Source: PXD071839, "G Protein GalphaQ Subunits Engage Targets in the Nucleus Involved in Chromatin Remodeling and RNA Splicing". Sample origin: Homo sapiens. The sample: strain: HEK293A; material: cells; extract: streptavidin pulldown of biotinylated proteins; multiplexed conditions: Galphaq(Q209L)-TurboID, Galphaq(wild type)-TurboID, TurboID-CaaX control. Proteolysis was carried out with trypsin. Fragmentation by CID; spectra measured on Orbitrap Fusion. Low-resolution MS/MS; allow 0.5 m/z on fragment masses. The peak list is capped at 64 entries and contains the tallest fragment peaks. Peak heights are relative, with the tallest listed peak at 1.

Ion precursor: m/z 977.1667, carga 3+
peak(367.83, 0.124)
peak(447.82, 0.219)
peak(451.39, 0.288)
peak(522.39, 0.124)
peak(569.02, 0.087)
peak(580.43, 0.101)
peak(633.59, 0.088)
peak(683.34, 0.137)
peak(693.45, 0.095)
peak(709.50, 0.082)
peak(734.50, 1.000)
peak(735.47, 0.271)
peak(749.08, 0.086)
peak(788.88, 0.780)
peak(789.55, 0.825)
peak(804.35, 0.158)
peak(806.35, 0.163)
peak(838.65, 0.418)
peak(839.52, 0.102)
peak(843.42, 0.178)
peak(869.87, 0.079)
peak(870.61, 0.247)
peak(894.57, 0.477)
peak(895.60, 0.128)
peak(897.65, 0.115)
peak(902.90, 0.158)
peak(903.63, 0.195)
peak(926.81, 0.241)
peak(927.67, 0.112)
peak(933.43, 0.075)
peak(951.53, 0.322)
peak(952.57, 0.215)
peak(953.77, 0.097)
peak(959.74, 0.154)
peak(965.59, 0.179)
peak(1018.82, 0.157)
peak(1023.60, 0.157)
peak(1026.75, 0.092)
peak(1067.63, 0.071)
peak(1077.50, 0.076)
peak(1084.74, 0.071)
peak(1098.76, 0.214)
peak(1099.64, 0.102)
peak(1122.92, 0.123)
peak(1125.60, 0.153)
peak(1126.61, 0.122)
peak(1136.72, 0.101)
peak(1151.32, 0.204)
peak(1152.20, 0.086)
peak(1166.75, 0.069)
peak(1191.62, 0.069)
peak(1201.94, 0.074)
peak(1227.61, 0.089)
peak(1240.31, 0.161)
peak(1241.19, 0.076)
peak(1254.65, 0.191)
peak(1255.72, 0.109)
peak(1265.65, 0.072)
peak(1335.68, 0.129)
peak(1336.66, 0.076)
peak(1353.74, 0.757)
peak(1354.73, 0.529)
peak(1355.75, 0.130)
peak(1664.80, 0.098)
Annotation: 451.39 = y1 +K[TMTpro] | 522.39 = y2 +A | 734.50 = y4 +PD | 367.83 = y4 2+ | 894.57 = y5 +C[Carbamidomethyl] | 447.82 = y5 2+ | 1023.60 = y6 +E | 1136.72 = y7 +L | 569.02 = y7 2+ | 1265.65 = y8 +E | 633.59 = y8 2+ | 788.88 = y11 2+ +PDV | 838.65 = y12 2+ +V | 902.90 = y13 2+ +E | 1122.92 = y18 2+ | 1151.32 = y19 2+ +G | 1201.94 = y20 2+ +T | 870.61 = b9 | 1125.60 = b12 +VGV | 1254.65 = b13 +E | 1353.74 = b14 +V | 1664.80 = b17 +PDV | 897.65 = b18 2+ +E | 1018.82 = b20 2+ +LE | 1098.76 = b21 2+ +C[Carbamidomethyl] | 1240.31 = b24 2+ +PDA | 951.53 = b10-H2O | 735.47 = y4 iso1 | 895.60 = y5 iso1 | 1126.61 = b12 iso1 | 1255.72 = b13 iso1 | 1354.73 = b14 iso1
Likeliest peptide: LEGDLTGPSVGVEVPDVELEC[Carbamidomethyl]PDAK[TMTpro]
How sure: 0.99
Runners-up: none found
Mods: carbamidomethylation on C21 and a TMTpro tag on K25 | Chemical formula: C120[13C]7H206N28[15N]2O46S | Precursor mass error: +6.3 ppm | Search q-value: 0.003 | Precursor neutral mass: 2928.478 Da